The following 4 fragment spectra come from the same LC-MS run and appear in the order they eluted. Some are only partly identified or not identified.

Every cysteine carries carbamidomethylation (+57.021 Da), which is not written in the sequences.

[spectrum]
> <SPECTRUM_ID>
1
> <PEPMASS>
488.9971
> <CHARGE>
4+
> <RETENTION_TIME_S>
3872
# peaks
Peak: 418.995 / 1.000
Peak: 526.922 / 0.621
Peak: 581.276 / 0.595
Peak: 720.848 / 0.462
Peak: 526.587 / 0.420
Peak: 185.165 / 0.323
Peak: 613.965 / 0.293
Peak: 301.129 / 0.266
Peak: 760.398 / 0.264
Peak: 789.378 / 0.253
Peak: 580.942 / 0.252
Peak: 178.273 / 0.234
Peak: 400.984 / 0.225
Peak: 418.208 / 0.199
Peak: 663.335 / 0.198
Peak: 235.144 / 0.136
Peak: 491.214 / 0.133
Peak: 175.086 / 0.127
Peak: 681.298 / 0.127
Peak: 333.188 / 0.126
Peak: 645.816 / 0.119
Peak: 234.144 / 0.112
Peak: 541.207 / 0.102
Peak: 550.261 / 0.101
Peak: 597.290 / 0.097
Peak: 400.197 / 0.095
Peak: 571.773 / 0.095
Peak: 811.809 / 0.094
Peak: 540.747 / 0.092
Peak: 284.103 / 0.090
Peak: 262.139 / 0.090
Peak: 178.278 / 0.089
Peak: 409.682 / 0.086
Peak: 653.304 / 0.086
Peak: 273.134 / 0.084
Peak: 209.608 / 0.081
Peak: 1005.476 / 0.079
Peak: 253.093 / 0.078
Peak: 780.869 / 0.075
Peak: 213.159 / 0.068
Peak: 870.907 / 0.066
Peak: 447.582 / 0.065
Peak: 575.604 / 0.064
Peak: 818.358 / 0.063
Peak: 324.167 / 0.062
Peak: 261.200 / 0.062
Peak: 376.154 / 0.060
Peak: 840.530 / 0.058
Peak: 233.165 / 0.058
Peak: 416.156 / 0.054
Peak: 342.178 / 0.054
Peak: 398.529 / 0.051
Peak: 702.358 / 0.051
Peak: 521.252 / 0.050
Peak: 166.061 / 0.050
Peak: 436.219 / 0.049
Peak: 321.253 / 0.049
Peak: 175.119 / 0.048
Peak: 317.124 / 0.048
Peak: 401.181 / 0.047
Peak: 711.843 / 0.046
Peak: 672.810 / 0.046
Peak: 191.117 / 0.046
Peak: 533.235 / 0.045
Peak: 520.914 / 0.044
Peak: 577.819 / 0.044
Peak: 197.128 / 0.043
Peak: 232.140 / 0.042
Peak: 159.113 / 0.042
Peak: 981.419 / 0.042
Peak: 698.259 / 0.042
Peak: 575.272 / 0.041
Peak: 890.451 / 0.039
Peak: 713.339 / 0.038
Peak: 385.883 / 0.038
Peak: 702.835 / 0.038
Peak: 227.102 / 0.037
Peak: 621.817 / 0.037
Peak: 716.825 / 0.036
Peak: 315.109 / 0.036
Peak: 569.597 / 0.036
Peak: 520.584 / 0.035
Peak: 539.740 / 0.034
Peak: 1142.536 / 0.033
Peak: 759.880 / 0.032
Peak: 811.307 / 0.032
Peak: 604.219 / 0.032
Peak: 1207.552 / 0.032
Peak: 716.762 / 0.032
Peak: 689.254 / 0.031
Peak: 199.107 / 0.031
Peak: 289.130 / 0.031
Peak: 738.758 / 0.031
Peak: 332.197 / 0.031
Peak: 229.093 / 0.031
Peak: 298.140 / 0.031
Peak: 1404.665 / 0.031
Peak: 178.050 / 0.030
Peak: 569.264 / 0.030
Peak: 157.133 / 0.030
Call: LVYHDFFRDPLNW(ox)SK
ID confidence: 90%
Also possible: nothing close
Matched intensity: 39% | Backbone bonds with an ion: 9 of 14 | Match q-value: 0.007
Fragment assignments: 185.165 -> a(2); 209.608 -> y(3)-H2O^2; 213.159 -> b(2); 234.144 -> y(2); 398.529 -> b(9)^3; 400.197 -> int(VYH); 416.156 -> int(YHD); 418.208 -> y(3)-H2O; 436.219 -> y(3); 526.587 -> y(12)^3; 526.922 -> y(12)^3 M+1; 533.235 -> y(4)-NH3; 550.261 -> y(4); 580.942 -> y(13)^3; 597.290 -> b(9)^2; 613.965 -> y(14)^3; 645.816 -> b(10)^2; 702.358 -> b(11)^2; 711.843 -> y(11)-H2O^2; 720.848 -> y(11)^2; 760.398 -> y(6); 780.869 -> y(12)-NH3^2; 789.378 -> y(12)^2; 870.907 -> y(13)^2

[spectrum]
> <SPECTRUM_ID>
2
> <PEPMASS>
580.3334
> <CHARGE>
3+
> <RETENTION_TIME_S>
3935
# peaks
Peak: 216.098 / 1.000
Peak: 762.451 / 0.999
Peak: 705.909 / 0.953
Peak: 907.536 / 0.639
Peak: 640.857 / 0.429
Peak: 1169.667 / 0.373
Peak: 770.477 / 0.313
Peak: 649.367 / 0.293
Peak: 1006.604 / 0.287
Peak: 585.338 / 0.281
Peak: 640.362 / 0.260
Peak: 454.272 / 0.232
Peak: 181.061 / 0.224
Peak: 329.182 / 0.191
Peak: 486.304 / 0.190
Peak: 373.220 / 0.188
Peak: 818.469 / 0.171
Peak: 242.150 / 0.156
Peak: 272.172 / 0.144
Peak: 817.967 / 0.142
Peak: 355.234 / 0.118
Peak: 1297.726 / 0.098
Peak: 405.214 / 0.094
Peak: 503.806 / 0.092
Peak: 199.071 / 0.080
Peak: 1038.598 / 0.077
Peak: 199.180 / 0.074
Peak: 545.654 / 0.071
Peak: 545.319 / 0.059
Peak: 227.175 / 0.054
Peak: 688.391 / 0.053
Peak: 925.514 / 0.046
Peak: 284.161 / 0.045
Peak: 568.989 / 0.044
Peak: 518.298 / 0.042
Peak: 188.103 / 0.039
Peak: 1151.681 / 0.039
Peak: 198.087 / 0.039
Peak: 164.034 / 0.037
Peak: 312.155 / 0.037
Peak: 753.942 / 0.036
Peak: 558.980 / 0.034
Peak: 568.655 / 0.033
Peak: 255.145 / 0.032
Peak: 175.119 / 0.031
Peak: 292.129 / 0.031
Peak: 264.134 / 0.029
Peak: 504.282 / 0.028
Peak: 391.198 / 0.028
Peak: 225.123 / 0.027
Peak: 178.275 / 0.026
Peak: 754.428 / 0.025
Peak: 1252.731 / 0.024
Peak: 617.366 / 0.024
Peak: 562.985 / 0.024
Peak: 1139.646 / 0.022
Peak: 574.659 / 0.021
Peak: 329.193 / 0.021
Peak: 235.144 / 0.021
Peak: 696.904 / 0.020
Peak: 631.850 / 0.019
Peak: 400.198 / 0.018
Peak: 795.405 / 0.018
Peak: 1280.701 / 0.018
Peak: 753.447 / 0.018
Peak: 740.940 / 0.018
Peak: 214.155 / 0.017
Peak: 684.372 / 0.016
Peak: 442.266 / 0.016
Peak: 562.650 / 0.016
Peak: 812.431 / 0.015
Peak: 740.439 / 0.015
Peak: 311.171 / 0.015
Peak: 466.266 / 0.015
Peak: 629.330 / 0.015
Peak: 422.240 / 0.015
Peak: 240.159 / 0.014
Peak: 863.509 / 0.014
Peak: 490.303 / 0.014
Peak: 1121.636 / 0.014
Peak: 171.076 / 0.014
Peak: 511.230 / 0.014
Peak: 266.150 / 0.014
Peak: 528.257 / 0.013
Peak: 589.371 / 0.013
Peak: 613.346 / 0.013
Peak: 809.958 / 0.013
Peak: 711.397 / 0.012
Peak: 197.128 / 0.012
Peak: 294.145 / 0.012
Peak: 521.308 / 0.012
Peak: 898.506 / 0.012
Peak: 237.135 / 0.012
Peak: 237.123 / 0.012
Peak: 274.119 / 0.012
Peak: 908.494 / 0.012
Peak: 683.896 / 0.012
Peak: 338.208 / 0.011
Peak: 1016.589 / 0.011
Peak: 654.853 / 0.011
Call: SQLLQLRTQ(deam)RPLER
ID confidence: 30%
Also possible: SQLLQLR(cit)TQRPLER [10%]
Fragment assignments under the best match: 175.119 -> y(1); 188.103 -> a(2); 198.087 -> b(2)-H2O; 199.071 -> b(2)-NH3; 199.180 -> int(LL-CO); 214.155 -> int(QL-CO); 216.098 -> b(2); 227.175 -> int(LL); 242.150 -> int(QL); 311.171 -> b(3)-H2O; 312.155 -> b(3)-NH3; 329.182 -> b(3); 355.234 -> int(QLL); 442.266 -> b(4); 574.659 -> prec-NH3^3; 585.338 -> y(9)^2; 613.346 -> b(10)^2; 640.362 -> y(10)-H2O^2; 640.857 -> y(10)-NH3^2; 649.367 -> y(10)^2; 696.904 -> y(11)-H2O^2; 705.909 -> y(11)^2; 753.447 -> y(12)-H2O^2; 753.942 -> y(12)-NH3^2; 762.451 -> y(12)^2; 817.967 -> y(13)-NH3^2; 818.469 -> y(13)-NH3^2 M+1; 1169.667 -> y(9); 1280.701 -> y(10)-NH3; 1297.726 -> y(10)

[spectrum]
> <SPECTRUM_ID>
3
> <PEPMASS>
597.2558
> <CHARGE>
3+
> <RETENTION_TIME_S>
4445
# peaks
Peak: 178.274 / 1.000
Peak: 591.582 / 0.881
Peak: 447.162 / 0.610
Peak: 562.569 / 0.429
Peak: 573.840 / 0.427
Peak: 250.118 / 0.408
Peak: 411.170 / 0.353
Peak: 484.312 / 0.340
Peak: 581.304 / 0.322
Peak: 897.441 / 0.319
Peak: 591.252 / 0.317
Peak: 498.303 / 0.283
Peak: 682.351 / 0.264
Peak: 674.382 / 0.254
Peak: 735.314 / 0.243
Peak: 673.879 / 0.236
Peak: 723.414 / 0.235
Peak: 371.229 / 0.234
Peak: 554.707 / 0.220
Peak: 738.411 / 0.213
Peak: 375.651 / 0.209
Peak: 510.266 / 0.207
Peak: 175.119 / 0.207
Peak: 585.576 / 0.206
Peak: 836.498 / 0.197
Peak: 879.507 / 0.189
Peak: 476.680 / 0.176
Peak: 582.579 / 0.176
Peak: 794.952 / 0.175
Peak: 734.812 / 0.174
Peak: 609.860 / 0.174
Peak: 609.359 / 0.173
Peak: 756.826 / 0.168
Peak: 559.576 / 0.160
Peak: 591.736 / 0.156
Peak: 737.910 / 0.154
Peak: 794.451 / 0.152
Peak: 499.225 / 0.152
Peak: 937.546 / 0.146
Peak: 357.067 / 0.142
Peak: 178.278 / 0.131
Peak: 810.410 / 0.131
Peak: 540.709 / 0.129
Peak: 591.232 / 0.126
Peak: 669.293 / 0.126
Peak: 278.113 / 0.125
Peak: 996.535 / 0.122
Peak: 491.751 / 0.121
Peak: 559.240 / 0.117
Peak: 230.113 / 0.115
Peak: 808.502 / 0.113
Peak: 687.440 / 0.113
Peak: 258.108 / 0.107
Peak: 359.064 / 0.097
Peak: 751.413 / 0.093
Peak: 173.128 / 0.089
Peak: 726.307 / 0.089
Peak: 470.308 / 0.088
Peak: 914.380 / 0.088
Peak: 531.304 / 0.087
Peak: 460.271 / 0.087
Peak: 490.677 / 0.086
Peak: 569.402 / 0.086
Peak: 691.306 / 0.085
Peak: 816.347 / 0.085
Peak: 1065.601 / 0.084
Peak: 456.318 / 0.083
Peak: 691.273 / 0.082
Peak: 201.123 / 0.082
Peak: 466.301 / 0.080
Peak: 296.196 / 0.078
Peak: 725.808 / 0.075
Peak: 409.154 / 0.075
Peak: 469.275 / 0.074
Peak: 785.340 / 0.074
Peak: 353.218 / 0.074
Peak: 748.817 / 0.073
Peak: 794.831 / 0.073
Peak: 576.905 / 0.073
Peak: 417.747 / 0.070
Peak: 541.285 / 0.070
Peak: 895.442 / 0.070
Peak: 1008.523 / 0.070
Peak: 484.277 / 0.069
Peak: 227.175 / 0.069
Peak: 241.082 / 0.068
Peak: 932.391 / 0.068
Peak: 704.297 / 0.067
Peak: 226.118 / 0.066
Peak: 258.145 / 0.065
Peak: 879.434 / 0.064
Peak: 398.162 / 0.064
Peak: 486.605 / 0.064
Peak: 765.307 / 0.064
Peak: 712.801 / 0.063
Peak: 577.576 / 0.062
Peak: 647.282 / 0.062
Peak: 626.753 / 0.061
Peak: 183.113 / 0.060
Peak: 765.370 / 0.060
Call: NYMAFLDSQTATFSR with a calcium ion in place of two protons (+37.947 Da); the site is not settled
ID confidence: 90%
Also possible: nothing close
Fragment assignments: 175.119 -> y(1); 250.118 -> a(2); 278.113 -> b(2); 409.154 -> b(3); 510.266 -> y(4); 559.240 -> y(14)^3; 559.576 -> y(14)^3 M+1; 581.304 -> y(5); 591.252 -> prec-H2O^3; 591.582 -> prec-NH3^3; 682.351 -> y(6); 691.306 -> y(12)^2; 756.826 -> y(13)^2; 810.410 -> y(7); 879.434 -> y(8)-H2O; 897.441 -> y(8)

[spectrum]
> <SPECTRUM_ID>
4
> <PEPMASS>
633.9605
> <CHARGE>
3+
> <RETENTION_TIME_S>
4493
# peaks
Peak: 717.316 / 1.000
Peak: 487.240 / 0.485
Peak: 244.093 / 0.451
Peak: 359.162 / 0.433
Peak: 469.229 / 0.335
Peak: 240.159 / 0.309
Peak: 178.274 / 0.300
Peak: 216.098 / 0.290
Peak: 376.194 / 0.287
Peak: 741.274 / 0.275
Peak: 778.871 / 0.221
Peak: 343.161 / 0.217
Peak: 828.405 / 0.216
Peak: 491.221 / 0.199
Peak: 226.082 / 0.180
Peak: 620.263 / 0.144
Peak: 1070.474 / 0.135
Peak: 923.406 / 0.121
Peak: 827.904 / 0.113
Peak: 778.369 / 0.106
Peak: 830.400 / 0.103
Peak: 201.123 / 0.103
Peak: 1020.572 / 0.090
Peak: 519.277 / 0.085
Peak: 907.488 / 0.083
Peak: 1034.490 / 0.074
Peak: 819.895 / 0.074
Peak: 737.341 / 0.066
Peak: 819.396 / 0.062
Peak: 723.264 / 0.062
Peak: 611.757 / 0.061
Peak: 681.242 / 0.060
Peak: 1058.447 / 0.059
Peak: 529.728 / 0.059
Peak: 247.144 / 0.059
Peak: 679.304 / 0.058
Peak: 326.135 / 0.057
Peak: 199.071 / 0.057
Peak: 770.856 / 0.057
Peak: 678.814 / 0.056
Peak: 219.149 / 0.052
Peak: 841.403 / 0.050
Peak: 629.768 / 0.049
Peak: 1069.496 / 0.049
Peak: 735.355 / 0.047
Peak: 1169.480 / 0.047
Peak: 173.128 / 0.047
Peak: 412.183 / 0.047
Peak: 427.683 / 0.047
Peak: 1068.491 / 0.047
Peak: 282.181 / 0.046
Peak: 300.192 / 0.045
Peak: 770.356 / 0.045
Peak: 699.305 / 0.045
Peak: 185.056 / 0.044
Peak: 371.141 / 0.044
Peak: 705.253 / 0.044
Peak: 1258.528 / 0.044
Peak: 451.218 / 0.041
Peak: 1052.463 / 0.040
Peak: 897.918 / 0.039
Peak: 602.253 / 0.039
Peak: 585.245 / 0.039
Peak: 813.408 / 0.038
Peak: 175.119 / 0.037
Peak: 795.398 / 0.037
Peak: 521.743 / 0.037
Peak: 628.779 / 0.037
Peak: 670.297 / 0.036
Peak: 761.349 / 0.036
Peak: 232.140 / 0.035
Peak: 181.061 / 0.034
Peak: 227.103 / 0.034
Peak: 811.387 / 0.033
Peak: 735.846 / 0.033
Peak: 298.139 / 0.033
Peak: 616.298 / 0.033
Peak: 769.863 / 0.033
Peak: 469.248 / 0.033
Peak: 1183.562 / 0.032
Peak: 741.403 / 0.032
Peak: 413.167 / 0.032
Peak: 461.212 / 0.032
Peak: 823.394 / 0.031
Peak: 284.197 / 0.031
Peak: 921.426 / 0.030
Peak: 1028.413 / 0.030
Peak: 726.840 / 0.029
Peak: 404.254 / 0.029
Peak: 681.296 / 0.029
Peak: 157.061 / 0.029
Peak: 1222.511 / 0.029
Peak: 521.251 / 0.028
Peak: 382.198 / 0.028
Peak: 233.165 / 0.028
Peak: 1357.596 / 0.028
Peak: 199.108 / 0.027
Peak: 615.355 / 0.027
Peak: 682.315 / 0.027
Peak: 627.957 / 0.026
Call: NEVSLVAEGFLPEDGSGR plus an aluminium ion in place of three protons (+23.958 Da), site not determined
ID confidence: 90%
Also possible: nothing close
Fragment assignments: 173.128 -> int(SL-CO); 175.119 -> y(1); 199.108 -> int(PE-CO); 201.123 -> int(SL); 216.098 -> a(2); 226.082 -> b(2)-H2O; 227.103 -> int(PE); 232.140 -> y(2); 244.093 -> b(2); 282.181 -> int(VSL-H2O); 284.197 -> int(LVA); 300.192 -> int(VSL); 326.135 -> b(3)-NH3; 343.161 -> b(3); 359.162 -> y(7)^2; 376.194 -> y(4); 412.183 -> b(4)-H2O; 413.167 -> b(4)-NH3; 491.221 -> y(5); 585.245 -> y(11)-H2O^2; 602.253 -> y(6)-H2O; 620.263 -> y(6); 627.957 -> prec-H2O^3; 629.768 -> y(12)^2; 670.297 -> y(13)-H2O^2; 679.304 -> y(13)^2; 699.305 -> y(7)-H2O; 717.316 -> y(7); 726.840 -> y(14)-H2O^2; 735.846 -> y(14)^2; 770.356 -> y(15)-H2O^2; 770.856 -> y(15)-H2O^2 M+1; 819.895 -> y(16)-H2O^2; 830.400 -> y(8); 923.406 -> b(9); 1034.490 -> y(10); 1052.463 -> b(10)-H2O; 1070.474 -> b(10); 1169.480 -> y(11)-H2O; 1183.562 -> b(11); 1258.528 -> y(12); 1357.596 -> y(13)

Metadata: Protease for the digest: trypsin. The peptides were measured on Orbitrap Fusion Lumos.